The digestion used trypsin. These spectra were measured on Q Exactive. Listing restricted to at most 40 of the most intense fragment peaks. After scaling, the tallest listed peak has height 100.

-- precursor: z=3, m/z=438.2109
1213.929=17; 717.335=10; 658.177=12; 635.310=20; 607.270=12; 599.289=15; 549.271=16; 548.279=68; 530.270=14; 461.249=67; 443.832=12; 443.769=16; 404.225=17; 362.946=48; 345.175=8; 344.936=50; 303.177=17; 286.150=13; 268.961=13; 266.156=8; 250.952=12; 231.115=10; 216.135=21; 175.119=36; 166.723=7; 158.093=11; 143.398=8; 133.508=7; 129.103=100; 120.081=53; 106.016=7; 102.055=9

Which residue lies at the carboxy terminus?
Residue: arginine (R).

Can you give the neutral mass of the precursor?
1311.611 Da, i.e. (m/z − 1.00728) × 3.

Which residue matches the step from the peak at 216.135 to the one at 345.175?
For a gap of 129.040, the match is glutamate (E), with residue mass 129.043.

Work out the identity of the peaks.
{"175.12": "y1", "303.18": "y2", "404.23": "y3", "461.25": "y4", "548.28": "y5", "635.31": "y6", "216.14": "b2", "345.18": "b3", "607.27": "b5", "158.09": "y1-17", "286.15": "y2-17", "530.27": "y5-18", "102.06": "Imm-E", "120.08": "Imm-F"}

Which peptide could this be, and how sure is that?
SKEFDASSGTQR, 99%